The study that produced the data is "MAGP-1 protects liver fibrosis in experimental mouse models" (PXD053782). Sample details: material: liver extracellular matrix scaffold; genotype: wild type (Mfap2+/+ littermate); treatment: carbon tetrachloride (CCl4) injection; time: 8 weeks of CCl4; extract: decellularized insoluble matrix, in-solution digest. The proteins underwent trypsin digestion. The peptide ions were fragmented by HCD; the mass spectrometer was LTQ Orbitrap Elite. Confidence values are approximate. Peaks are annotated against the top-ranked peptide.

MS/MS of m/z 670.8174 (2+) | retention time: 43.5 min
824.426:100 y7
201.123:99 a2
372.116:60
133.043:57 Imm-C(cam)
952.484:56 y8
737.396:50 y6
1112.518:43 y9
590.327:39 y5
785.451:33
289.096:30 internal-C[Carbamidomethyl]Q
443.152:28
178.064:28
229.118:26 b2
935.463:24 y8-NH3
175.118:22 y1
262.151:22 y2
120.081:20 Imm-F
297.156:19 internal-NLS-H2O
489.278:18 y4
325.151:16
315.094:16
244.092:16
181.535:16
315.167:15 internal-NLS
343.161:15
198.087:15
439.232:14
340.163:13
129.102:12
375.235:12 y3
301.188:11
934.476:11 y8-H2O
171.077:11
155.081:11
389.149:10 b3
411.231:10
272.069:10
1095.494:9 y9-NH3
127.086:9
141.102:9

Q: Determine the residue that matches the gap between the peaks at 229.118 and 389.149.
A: The spacing comes out at 160.031. That corresponds to cysteine (C) with carbamidomethylation, residue mass 160.031.

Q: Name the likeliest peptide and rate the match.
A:
1) DIC[Carbamidomethyl]QSFTNLSR [99%]

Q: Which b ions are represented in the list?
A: b2 and b3.

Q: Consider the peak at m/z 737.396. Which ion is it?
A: That peak, m/z 737.396, is y6: the last 6 residues (FTNLSR), charge 1+.